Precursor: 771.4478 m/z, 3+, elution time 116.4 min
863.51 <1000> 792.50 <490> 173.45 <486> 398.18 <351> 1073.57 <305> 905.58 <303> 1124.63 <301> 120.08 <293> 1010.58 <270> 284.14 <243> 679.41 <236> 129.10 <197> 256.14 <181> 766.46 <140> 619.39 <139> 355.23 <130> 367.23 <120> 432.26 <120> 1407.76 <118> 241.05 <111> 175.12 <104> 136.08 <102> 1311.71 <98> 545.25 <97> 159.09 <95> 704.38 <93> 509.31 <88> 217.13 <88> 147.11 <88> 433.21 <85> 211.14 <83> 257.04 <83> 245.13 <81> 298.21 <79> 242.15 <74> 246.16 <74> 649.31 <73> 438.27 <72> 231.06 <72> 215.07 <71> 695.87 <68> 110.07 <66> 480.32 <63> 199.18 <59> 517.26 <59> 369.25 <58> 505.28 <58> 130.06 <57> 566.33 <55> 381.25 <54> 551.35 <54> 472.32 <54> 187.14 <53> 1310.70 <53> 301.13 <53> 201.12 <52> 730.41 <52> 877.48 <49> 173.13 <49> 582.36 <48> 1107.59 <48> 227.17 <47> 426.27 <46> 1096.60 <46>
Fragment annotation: {"175.12": "y1", "246.16": "y2", "472.32": "y4", "619.39": "y5", "766.46": "y6", "863.51": "y7", "432.26": "y7^2", "1010.58": "y8", "1124.63": "y9", "1310.70": "y10", "1407.76": "y11", "704.38": "y11^2", "211.14": "b2", "381.25": "b4", "480.32": "b5", "551.35": "b6", "679.41": "b8", "792.50": "b9", "905.58": "b10", "1107.59": "y9-17", "695.87": "y11-17^2", "199.18": "int IL-28", "217.13": "int FP-28", "227.17": "int IL", "242.15": "int VAA", "245.13": "int FP", "256.14": "int PW-28", "284.14": "int PW", "298.21": "int LIA", "301.13": "int WN", "355.23": "int AGIL", "367.23": "int PIGV", "398.18": "int PWN", "438.27": "int PIGVA", "505.28": "int PFFL", "509.31": "int PIGVAA", "545.25": "int PWNF", "120.08": "immonium F", "159.09": "immonium W"}
Likeliest peptide: LPIGVAAGILPWNFPFFLIAR
Chance of being right: 0.99
Mods: none
Molecular formula: C117H174N26O23
Mass error: -1.3 ppm
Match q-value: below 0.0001
Residues the ladder does not order: L1-P2, I3-G4, A7-G8

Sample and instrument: Species listed for the study: Sulfurospirillum multivorans and Sulfurospirillum cavolei NBRC 109482. Conditions of this sample: material: cells; extract: crude extract, short SDS gel cleanup. The enzyme used for digestion was trypsin. Instrument used: Orbitrap Fusion. Fragmentation used: HCD.